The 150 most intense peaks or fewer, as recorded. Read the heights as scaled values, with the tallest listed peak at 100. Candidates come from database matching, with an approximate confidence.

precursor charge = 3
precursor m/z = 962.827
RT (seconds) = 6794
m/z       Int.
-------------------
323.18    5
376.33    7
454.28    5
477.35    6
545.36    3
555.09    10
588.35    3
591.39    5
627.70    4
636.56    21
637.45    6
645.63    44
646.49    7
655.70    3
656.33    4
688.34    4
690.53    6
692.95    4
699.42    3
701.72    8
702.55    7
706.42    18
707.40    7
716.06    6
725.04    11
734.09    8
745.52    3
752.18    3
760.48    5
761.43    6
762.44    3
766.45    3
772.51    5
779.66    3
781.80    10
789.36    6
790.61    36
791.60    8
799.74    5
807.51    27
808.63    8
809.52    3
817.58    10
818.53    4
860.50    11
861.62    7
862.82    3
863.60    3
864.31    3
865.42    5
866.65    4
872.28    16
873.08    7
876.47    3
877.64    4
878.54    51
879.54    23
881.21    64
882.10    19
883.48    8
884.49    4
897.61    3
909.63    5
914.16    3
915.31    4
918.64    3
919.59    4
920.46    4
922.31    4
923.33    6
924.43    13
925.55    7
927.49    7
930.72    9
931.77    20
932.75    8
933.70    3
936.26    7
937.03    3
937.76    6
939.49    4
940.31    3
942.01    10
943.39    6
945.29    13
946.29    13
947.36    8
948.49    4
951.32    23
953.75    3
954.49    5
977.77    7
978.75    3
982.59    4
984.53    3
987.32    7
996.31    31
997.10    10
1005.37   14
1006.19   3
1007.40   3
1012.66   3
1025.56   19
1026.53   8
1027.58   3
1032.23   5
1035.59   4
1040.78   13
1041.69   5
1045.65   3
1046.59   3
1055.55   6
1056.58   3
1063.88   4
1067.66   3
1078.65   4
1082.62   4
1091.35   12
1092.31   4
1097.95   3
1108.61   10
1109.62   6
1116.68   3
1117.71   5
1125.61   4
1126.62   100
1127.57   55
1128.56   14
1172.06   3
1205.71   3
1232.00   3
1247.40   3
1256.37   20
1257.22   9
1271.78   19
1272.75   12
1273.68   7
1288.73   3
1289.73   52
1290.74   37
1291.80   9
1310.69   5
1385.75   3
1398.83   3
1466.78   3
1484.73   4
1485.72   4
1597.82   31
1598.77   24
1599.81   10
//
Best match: [TMT6plex]-ESVTDYTTPSSSLPNTVATN[Deamidated]NTK[TMT6plex]
P(correct): 0.85
Could also be: [TMT6plex]-ESVTDYTTPSSSLPNTVATNN[Deamidated]TK[TMT6plex] 0.10
Positional isomers that this scan does not fully resolve.
Calculated mass: 2885.4548 Da
Bonds covered: 15 of 22
Taxon: Homo sapiens
Measured neutral mass: 2885.459 Da
Fragment annotation (best match):
* 376.33 = y(1)
* 477.35 = y(2)
* 545.36 = b(3)
* 591.39 = y(3)
* 645.63 = y(10)++
* 706.42 = y(4)
* 707.40 = y(4) isotope
* 761.43 = b(5)
* 762.44 = b(5) isotope
* 790.61 = b(13)-H2O++
* 807.51 = y(5)
* 808.63 = y(5) isotope
* 860.50 = y(6)-H2O
* 861.62 = y(6)-H2O isotope
* 878.54 = y(6)
* 879.54 = y(6) isotope
* 881.21 = y(15)++
* 924.43 = b(6)
* 925.55 = b(6) isotope
* 931.77 = y(16)++
* 996.31 = b(17)-H2O++
* 1005.37 = b(17)++
* 1025.56 = b(7)
* 1026.53 = b(7) isotope
* 1040.78 = b(18)++
* 1078.65 = y(8)
* 1091.35 = b(19)++
* 1108.61 = b(8)-H2O
* 1109.62 = b(8)-H2O isotope
* 1126.62 = b(8)
* 1127.57 = b(8) isotope
* 1256.37 = b(22)++ or y(22)-NH3++
* 1271.78 = y(10)-H2O
* 1289.73 = y(10)
* 1290.74 = y(10) isotope
* 1310.69 = b(10)
* 1484.73 = b(12)
* 1485.72 = b(12) isotope
* 1597.82 = b(13)
* 1598.77 = b(13) isotope

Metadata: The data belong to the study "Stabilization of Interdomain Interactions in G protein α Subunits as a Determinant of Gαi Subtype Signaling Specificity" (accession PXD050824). Species of origin: Homo sapiens. For digestion, trypsin was used. Precursors were fragmented using CID; instrument: Orbitrap Fusion. The fragment scans are low resolution (about ±0.5 m/z).